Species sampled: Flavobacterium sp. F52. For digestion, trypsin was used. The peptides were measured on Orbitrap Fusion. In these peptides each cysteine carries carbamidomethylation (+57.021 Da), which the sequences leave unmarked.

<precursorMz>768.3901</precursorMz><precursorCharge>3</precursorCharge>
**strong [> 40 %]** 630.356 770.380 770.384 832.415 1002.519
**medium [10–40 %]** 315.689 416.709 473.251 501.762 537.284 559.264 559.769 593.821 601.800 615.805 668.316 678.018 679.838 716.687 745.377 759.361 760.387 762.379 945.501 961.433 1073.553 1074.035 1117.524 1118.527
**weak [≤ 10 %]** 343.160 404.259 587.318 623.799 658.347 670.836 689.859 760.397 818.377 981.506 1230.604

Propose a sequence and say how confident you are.
GVDAGDRFLGELAGISDPETKR
ID confidence: high, 99%

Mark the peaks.
404.259 = y(3), 630.356 = y(5), 745.377 = y(6), 832.415 = y(7), 416.709 = y(7)²⁺, 945.501 = y(8), 473.251 = y(8)²⁺, 1002.519 = y(9), 501.762 = y(9)²⁺, 1073.553 = y(10), 537.284 = y(10)²⁺, 593.821 = y(11)²⁺, 658.347 = y(12)²⁺, 678.018 = y(19)³⁺, 1074.035 = y(20)²⁺, 343.160 = b(4), 818.377 = b(8), 1117.524 = b(11), 559.264 = b(11)²⁺, 1230.604 = b(12), 615.805 = b(12)²⁺, 679.838 = b(14)²⁺, 670.836 = b(14)-H2O²⁺, 762.379 = precursor-H2O³⁺, 559.769 = b(11)²⁺+i, 1118.527 = b(11)+i